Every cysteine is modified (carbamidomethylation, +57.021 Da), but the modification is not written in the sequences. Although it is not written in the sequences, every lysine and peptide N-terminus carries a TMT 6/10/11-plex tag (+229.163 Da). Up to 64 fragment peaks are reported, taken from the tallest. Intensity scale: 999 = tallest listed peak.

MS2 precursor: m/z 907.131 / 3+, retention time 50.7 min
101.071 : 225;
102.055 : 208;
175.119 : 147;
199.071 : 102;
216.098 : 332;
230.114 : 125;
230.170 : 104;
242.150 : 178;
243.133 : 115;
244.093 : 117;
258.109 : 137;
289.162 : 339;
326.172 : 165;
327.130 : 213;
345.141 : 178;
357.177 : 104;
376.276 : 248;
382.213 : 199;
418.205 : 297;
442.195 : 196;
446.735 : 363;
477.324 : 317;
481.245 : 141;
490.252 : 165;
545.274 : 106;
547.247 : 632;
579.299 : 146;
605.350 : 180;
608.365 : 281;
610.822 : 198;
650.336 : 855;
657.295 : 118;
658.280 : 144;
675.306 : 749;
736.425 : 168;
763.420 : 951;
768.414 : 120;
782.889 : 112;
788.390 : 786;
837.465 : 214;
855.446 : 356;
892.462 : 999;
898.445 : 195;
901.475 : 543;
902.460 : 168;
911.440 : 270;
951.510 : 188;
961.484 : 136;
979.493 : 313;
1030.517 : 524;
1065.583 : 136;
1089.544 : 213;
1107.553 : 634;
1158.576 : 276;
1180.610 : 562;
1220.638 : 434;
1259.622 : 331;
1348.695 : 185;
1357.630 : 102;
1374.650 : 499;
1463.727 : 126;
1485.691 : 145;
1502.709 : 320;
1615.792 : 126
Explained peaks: immonium Q = 101.071, tag ion = 230.170, y1 = 376.276, y2 = 477.324, b3 = 605.350, y3 = 608.365, y4 = 736.425, b4 = 768.414, y5 = 837.465, b5 = 855.446, y6 = 951.510, b7 = 1065.583, b8 = 1180.610
Suggested sequence: IFDYSPLDPTQDFNTQMTK (0.99)
Modifications: only the fixed ones
Molecular formula: C117[13C]8H189N25[15N]2O38S
Cleavages seen: 11 of 18
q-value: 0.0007
Species: Rattus norvegicus
Stretches of unproven order: I1-D3, P6-L7, P9-F13
Likely co-fragmented peptide: DFSALESQLQDTQELLQEENR [z=3] - y1 = 175.119, y2 = 289.162, y3 = 418.205, y4 = 547.247, b3 = 579.299, b4 = 650.336, y5 = 675.306, b5 = 763.420, y6 = 788.390, b6 = 892.462, y7 = 901.475, b7 = 979.493, y8 = 1030.517, b8 = 1107.553, y9 = 1158.576, b9 = 1220.638, y10 = 1259.622, b10 = 1348.695, y11 = 1374.650, b11 = 1463.727, y12 = 1502.709, y13 = 1615.792

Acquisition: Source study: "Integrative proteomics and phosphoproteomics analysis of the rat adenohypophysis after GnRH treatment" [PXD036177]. Species: Rattus norvegicus. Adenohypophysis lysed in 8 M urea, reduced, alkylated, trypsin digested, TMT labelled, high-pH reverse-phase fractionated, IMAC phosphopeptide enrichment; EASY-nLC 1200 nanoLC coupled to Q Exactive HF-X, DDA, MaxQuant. Sample conditions: material: adenohypophysis; multiplexed conditions: negative control and GnRH (gonadorelin) treated. Digest: trypsin. Frag. method: HCD.